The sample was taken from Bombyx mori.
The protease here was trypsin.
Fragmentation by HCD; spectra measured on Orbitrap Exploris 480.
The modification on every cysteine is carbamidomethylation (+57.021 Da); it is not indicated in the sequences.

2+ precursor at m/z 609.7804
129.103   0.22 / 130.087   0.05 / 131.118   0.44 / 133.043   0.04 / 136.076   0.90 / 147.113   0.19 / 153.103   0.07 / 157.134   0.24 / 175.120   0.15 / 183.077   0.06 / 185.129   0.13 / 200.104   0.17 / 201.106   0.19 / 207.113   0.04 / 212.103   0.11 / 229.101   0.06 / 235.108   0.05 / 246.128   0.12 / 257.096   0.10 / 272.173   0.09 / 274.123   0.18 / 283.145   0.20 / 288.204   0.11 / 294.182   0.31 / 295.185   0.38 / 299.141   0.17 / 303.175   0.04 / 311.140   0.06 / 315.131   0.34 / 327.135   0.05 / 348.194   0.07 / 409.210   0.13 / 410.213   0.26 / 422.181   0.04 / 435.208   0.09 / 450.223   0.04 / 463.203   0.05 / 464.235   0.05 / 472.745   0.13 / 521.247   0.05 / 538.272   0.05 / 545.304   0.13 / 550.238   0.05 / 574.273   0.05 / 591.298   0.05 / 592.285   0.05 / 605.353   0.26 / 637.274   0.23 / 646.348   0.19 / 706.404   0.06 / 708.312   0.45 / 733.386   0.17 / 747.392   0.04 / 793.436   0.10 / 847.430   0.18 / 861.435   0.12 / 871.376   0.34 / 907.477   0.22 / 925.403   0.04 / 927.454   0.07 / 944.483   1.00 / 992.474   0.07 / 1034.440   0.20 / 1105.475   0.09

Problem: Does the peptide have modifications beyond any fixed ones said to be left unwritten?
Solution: No modification to report.

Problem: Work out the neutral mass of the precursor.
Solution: Using (m/z − 1.00728) × 2, the mass is 1217.546 Da.

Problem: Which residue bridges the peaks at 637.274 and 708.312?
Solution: The gap is 71.038, which matches alanine (A), residue mass 71.037.

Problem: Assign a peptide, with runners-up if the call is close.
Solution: {"LAYYASQSCR": "99%"}

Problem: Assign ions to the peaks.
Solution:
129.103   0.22 [n/a] / 130.087   0.05 [n/a] / 131.118   0.44 [n/a] / 133.043   0.04 [C(cam) immonium] / 136.076   0.90 [Y immonium] / 147.113   0.19 [n/a] / 153.103   0.07 [n/a] / 157.134   0.24 [a2] / 175.120   0.15 [y1] / 183.077   0.06 [n/a] / 185.129   0.13 [b2] / 200.104   0.17 [n/a] / 201.106   0.19 [n/a] / 207.113   0.04 [n/a] / 212.103   0.11 [n/a] / 229.101   0.06 [n/a] / 235.108   0.05 [n/a] / 246.128   0.12 [n/a] / 257.096   0.10 [n/a] / 272.173   0.09 [n/a] / 274.123   0.18 [n/a] / 283.145   0.20 [n/a] / 288.204   0.11 [n/a] / 294.182   0.31 [n/a] / 295.185   0.38 [n/a] / 299.141   0.17 [n/a] / 303.175   0.04 [n/a] / 311.140   0.06 [n/a] / 315.131   0.34 [n/a] / 327.135   0.05 [n/a] / 348.194   0.07 [b3] / 409.210   0.13 [n/a] / 410.213   0.26 [n/a] / 422.181   0.04 [y3] / 435.208   0.09 [n/a] / 450.223   0.04 [n/a] / 463.203   0.05 [n/a] / 464.235   0.05 [n/a] / 472.745   0.13 [n/a] / 521.247   0.05 [n/a] / 538.272   0.05 [n/a] / 545.304   0.13 [n/a] / 550.238   0.05 [y4] / 574.273   0.05 [n/a] / 591.298   0.05 [n/a] / 592.285   0.05 [n/a] / 605.353   0.26 [n/a] / 637.274   0.23 [y5] / 646.348   0.19 [n/a] / 706.404   0.06 [n/a] / 708.312   0.45 [y6] / 733.386   0.17 [n/a] / 747.392   0.04 [n/a] / 793.436   0.10 [n/a] / 847.430   0.18 [n/a] / 861.435   0.12 [n/a] / 871.376   0.34 [y7] / 907.477   0.22 [n/a] / 925.403   0.04 [n/a] / 927.454   0.07 [n/a] / 944.483   1.00 [n/a] / 992.474   0.07 [n/a] / 1034.440   0.20 [y8] / 1105.475   0.09 [y9]

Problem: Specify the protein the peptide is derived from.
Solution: MOSC domain-containing protein (692954, A0A8R2RB64), residues 175 to 184.